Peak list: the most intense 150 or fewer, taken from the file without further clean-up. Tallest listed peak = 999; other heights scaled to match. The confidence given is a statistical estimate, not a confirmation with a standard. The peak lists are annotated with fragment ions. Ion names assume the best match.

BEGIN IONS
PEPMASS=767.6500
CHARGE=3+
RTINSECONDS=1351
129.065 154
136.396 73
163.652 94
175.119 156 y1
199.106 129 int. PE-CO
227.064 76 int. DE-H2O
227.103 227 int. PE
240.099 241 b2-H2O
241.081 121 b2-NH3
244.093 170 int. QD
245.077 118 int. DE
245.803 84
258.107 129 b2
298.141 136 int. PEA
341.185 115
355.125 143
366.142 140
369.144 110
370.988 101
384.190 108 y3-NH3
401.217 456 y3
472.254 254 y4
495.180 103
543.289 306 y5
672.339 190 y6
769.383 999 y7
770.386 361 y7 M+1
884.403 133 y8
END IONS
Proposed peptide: EQGSEQEEQDEQDPEAAPER
Match probability: 90%
Could also be: -
Modifications: none; Calculated mass: 2299.9313 Da; Cleavages seen: 8 of 19; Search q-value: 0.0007; Measured neutral mass: 2299.928 Da; Residues whose order the peaks leave open: E1-Q2, G3-Q12, P18-E19

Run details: Conditions of this sample: material: conidial surface peptides (trypsin shaving); medium: potato dextrose agar. Digestion enzyme: trypsin. The instrument used was Q Exactive HF.